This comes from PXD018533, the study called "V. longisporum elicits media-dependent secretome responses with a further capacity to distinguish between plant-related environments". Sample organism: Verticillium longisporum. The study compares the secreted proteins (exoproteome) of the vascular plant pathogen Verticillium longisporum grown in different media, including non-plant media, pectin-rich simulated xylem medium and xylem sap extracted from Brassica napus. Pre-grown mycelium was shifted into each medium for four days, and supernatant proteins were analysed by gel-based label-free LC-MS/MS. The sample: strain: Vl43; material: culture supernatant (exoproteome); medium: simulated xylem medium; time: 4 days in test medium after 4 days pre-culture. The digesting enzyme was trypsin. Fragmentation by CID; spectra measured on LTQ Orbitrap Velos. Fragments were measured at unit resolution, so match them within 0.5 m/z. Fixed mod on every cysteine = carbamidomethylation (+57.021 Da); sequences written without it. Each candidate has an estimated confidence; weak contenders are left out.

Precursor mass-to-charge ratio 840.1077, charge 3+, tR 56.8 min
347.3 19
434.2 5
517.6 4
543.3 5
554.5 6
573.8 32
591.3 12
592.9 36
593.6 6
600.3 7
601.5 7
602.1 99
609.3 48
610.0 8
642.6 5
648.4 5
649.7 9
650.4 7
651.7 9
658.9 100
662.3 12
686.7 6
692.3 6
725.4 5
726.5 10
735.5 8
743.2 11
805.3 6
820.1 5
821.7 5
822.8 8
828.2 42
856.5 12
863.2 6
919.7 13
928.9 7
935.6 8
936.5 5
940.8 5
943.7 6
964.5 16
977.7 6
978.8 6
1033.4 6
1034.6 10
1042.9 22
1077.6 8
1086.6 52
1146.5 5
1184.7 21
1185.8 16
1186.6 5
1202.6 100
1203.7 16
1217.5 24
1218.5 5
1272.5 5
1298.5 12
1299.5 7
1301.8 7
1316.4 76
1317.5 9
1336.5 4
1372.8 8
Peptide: no confident match